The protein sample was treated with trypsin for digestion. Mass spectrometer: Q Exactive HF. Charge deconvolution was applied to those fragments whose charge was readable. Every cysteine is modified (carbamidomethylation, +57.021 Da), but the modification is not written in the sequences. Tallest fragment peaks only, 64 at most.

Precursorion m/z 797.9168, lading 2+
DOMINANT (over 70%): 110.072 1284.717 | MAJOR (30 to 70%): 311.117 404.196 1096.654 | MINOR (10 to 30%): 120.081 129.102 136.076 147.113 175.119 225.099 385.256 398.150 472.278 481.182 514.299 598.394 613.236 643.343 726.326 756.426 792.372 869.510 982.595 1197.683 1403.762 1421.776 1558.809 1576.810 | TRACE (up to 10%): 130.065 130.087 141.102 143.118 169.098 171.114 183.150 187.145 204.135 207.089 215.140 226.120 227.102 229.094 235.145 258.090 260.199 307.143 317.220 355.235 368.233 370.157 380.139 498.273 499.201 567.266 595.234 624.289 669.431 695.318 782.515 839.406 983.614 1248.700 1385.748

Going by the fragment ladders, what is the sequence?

With m/z 797.9168 and charge 2+, the precursor has a neutral mass of 1593.819 Da.

y ladder from the C-terminus, baseline water + proton = 19.018:
y1 175.119: +156.101 = R
y3 385.256: +210.137 = perhaps L/I + P (order unknown)
y4 514.299: +129.043 = E
y5 643.343: +129.044 = E
y6 756.426: +113.083 = L/I
y7 869.510: +113.084 = L/I
y8 982.595: +113.085 = L/I
y10 1197.683: +215.088 = perhaps N + T, or Q + S (order unknown)
y11 1284.717: +87.034 = S
y12 1421.776: +137.059 = H
Step from the last y ion to MH+: 173.05 = M with the terminal +42.01

b ladder, starting at 1.007 for a proton, read from the N-terminus:
b2 311.117: +310.110 = perhaps M(+15.99) + Y (order unknown)
b3 398.150: +87.033 = S
b4 499.201: +101.051 = T
b5 613.236: +114.035 = N
b6 726.326: +113.090 = L/I
b7 839.406: +113.080 = L/I

Putting the steps together: (ac)-MHSTNLLLEE<210.137>R. This is not a full sequence. Read L as L or I.

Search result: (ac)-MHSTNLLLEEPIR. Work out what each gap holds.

- PI: calculated 210.137, observed 210.137
The peptide's calculated mass is 1593.818 Da.

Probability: 99%
Annotated peaks: 110.072 [Imm-H], 175.119 [y1], 207.089 [HS-H2O internal], 225.099 [HS internal], 227.102 [EP internal], 311.117 [b2], 368.233 [y3-NH3], 370.157 [a3], 380.139 [b3-H2O], 385.256 [y3], 398.150 [b3], 481.182 [b4-H2O], 499.201 [b4], 514.299 [y4], 595.234 [b5-H2O], 613.236 [b5], 643.343 [y5], 726.326 [b6], 756.426 [y6], 839.406 [b7], 869.510 [y7], 982.595 [y8], 1197.683 [y10], 1284.717 [y11], 1403.762 [y12-H2O], 1421.776 [y12]